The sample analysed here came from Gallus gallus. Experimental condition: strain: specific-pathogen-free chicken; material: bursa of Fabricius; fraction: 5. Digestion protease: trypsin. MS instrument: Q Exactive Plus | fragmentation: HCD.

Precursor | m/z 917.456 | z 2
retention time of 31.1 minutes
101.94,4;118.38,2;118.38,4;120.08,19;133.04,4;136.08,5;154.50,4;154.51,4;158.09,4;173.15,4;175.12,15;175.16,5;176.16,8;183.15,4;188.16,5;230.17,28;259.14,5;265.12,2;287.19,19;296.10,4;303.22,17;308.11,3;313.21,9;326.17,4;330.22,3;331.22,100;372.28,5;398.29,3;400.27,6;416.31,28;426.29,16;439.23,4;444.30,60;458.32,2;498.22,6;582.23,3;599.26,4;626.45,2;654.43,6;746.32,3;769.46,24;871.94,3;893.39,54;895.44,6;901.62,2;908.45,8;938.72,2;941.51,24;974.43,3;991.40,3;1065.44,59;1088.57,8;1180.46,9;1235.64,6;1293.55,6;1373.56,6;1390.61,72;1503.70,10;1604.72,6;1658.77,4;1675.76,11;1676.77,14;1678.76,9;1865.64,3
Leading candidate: (tmt)-TIPLDGDFFC(cam)YTR
Confidence: very high, 99%
Other possibilities: nothing close
Intensity explained: 80%
Backbone bonds with an ion: 10 of 12
Protein's organism: Gallus gallus
Measured neutral mass: 1832.897 Da
Residues whose order the peaks leave open: G6-D7, Y11-T12
What each peak is: y1 at 175.12; y3 at 439.23; y4 at 599.26; y5 at 746.32; y6 at 893.39; y8 at 1065.44; y9 at 1180.46; y10 at 1293.55; y11 at 1390.61; y12 at 1503.70; b1 at 331.22; b2 at 444.30; b4 at 654.43; b5 at 769.46; b7 at 941.51; b8 at 1088.57; b9 at 1235.64; y1-NH3 at 158.09; y2-NH3 at 259.14; y4-NH3 at 582.23; y7-NH3 at 991.40; y11-NH3 at 1373.56; b2-H2O at 426.29; a1 at 303.22; a2 at 416.31; parent-H2O^2 at 908.45; internal-YT at 265.12; internal-FC(cam) at 308.11; internal-PLD at 326.17; internal-PLDGD at 498.22; Imm-F at 120.08; Imm-C(cam) at 133.04; Imm-Y at 136.08; cleaved tag at 230.17